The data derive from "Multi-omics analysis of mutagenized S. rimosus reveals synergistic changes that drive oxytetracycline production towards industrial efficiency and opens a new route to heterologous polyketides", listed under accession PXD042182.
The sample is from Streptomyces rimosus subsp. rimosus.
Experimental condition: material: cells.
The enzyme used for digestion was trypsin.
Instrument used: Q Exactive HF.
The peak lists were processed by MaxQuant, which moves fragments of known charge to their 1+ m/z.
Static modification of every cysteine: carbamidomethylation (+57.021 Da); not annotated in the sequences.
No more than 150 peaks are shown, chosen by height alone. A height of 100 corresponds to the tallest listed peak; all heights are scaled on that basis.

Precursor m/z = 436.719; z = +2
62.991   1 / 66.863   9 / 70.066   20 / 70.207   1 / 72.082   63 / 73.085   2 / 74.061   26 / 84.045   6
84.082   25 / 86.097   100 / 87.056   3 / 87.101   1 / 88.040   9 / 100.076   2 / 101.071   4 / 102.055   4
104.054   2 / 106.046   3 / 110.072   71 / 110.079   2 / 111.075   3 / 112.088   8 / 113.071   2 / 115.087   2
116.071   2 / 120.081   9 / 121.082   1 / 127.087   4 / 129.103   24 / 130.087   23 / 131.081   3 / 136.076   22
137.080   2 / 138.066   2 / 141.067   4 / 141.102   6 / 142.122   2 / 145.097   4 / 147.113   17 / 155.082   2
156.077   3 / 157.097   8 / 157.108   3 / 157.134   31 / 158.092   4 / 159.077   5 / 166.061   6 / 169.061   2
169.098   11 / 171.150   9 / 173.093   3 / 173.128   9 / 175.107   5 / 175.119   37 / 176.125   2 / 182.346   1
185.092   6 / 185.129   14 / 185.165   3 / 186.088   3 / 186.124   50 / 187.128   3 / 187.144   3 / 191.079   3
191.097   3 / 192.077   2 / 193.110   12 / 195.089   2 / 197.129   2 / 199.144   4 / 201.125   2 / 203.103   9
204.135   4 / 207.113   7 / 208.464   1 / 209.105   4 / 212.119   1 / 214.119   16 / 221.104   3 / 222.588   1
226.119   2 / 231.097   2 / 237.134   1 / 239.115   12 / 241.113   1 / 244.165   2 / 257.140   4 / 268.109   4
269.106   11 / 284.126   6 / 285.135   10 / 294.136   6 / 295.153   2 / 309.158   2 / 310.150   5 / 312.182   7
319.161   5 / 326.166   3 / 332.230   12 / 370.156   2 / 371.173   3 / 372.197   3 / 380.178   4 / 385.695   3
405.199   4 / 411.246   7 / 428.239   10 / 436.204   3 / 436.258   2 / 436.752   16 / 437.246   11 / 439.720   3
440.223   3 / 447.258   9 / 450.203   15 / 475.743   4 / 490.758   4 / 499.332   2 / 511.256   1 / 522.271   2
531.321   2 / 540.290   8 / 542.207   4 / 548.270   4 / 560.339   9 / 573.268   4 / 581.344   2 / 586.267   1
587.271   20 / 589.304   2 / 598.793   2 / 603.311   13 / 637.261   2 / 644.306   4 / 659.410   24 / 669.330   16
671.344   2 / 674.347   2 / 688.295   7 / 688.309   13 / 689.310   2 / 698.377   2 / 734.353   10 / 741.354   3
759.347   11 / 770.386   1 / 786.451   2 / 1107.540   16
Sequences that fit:
* LATHMGDK	confident
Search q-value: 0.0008
Species: Streptomyces rimosus
Observed mass: 871.423 Da
Peak assignments: 74.061 imm T, 84.082 imm K-NH3, 86.097 imm L/I, 87.101 imm L/I isotope, 88.040 imm D, 104.054 imm M, 110.072 imm H, 111.075 imm H isotope, 129.103 y1-H2O, 130.087 y1-NH3, 147.113 y1, 157.134 a2, 185.129 b2, 212.119 b4²⁺, 294.136 y5²⁺, 310.150 internal-ATH, 319.161 y3, 370.156 internal-THM, 371.173 y7-H2O²⁺, 380.178 y7²⁺, 450.203 y4, 688.309 y6, 689.310 y6 isotope, 759.347 y7